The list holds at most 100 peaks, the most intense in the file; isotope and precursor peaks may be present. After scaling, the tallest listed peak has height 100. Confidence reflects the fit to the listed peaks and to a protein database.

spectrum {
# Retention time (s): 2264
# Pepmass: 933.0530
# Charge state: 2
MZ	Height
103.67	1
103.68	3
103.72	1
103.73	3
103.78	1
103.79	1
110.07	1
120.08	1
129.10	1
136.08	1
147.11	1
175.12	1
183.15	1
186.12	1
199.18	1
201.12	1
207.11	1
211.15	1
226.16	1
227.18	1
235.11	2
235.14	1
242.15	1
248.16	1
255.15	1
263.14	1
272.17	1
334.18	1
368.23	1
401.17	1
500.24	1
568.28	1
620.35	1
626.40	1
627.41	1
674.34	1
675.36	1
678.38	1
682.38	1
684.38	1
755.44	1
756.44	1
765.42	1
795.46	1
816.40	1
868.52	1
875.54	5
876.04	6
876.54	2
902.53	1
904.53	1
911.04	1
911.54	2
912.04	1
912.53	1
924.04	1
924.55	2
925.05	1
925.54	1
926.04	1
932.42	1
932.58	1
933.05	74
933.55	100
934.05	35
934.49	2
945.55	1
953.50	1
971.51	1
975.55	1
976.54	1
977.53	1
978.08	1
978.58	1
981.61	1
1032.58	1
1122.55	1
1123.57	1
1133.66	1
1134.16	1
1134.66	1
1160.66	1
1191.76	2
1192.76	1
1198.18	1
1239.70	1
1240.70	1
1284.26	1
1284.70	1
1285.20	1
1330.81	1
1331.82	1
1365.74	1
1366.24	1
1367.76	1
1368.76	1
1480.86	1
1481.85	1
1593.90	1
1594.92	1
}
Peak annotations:
175.12: y1
242.15: internal-AGI
255.15: y2-NH3
272.17: y2
368.23: y3-NH3
401.17: b4-H2O
500.24: b5-H2O
620.35: b11++
626.40: y6
627.41: y6 M+1
674.34: b6
684.38: b13++
755.44: y7
868.52: y8
875.54: y16++
876.04: y16++ M+1
876.54: y16++ M+2
924.04: parent-H2O++
924.55: parent-NH3++
925.05: parent-NH3++ M+1
925.54: parent-NH3++ M+2
926.04: parent-NH3++ M+3
933.05: parent++
933.55: parent++ M+1
934.05: parent++ M+2
981.61: y9
1191.76: y11
1192.76: y11 M+1
1239.70: b11
1240.70: b11 M+1
1330.81: y12-NH3
1331.82: y12-NH3 M+1
1367.76: b13
1368.76: b13 M+1
1480.86: b14
1481.85: b14 M+1
1593.90: b15
Suggested sequence: DTTTVRPILIEAGILPR, 0.99
Molecular formula: C83H145N23O25
Cleavages seen: 10 of 16
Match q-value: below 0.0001
Source protein: Polyribonucleotide nucleotidyltransferase (pnp, Q72ER6)

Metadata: The study covers Nitratidesulfovibrio vulgaris str. Hildenborough and Methanococcus maripaludis S2. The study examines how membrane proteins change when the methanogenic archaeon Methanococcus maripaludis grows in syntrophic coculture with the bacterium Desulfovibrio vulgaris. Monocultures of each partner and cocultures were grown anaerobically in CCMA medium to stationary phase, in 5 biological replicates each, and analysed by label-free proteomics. Experimental condition: material: whole cells; medium: CCMA medium, anaerobic, 37 °C; time: stationary phase. Proteins were subjected to digestion with trypsin. Acquisition details: instrument Orbitrap Exploris 480, fragmentation HCD.